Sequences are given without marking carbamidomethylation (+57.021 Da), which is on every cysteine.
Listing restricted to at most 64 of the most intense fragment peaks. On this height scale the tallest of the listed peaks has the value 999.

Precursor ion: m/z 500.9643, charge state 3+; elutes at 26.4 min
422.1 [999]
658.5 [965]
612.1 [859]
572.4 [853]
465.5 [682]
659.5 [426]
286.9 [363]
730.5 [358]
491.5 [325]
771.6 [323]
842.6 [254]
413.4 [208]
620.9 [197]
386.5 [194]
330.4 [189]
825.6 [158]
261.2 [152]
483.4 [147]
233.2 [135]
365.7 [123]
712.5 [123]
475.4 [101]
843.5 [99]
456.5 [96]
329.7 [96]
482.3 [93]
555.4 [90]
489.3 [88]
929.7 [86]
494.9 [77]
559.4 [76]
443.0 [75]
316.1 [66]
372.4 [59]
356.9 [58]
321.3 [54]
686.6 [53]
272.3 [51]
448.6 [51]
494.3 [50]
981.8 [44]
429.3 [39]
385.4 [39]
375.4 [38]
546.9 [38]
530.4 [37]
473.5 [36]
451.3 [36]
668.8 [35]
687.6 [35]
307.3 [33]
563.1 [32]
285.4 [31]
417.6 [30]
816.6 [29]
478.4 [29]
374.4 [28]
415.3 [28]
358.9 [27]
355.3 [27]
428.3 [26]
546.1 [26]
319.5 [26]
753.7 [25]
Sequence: FLLQGVIASPGVTAK (0.99)
Modified residues: none
Calculated monoisotopic mass: 1499.8712 Da
Error: -0.1 ppm
Bonds covered: 8 of 14
Peak annotations: 233.2 (a2); 261.2 (b2); 286.9 (y6^2); 330.4 (y7^2); 365.7 (y8^2); 374.4 (b3); 386.5 (b7^2); 422.1 (b8^2 or y9^2); 456.5 (b9-H2O^2); 465.5 (b9^2); 475.4 (y5); 491.5 (y11-H2O^2); 555.4 (y6-NH3 or y12-H2O^2); 559.4 (b5); 572.4 (y6); 612.1 (y13-H2O^2); 620.9 (y13^2); 658.5 (b6); 730.5 (y8); 771.6 (b7); 825.6 (y9-H2O or b8-NH3); 842.6 (b8); 929.7 (b9)

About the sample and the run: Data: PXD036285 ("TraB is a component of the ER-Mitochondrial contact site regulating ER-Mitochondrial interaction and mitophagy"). Organism: Arabidopsis thaliana. Tandem affinity purification of a tagged ER protein (VAP27-1) from Arabidopsis cell suspension cultures to find interacting proteins, including the mitochondrial TraB family protein. The sample: material: cell suspension culture; strain: PSB-D. The protease used was trypsin. Mass spectrometer used: LTQ Orbitrap Velos. Fragments were measured at unit resolution, so match them within 0.5 m/z.